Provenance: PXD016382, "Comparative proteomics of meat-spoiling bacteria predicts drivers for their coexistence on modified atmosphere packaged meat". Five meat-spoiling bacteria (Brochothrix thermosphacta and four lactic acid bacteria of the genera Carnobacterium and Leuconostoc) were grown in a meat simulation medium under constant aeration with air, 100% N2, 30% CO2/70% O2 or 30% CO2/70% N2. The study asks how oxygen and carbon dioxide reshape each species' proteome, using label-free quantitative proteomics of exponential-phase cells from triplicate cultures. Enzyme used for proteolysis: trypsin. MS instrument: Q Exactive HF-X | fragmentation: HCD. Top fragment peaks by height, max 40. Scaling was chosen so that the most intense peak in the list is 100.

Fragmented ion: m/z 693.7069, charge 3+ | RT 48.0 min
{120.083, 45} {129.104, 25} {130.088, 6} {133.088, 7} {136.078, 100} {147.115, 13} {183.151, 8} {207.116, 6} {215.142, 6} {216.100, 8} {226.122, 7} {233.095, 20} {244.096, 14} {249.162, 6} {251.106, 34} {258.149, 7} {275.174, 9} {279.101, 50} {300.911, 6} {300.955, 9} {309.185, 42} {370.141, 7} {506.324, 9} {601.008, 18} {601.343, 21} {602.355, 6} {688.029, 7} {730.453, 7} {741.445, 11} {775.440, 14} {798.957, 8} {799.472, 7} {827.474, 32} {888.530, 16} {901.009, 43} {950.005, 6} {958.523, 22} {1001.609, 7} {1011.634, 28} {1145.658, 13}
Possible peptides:
#1 YDFGDDLNKPAIKDVLQK [near certain, 99%]
Calculated mass: 2078.0684 Da
Error: +14.6 ppm
Observed mass: 2078.099 Da
Order not fixed by the main ion series: D6-K9, P10-I12, D14-L16
Labelled peaks:
ion	m/z
F immonium	120.08
y1-18	129.10
y1-17	130.09
Y immonium	136.08
y1	147.12
a2	251.11
y2-17	258.15
y2	275.17
b2	279.10
y9(2+)	506.32
y16(3+)	601.01
y16(3+)+i	601.34
y5	602.36
precursor-17(3+)	688.03
y6	730.45
y13(2+)	741.45
y14(2+)	798.96
y15(2+)	827.47
y16(2+)	901.01
y17-17(2+)	950.01
y17(2+)	958.52
y9	1011.63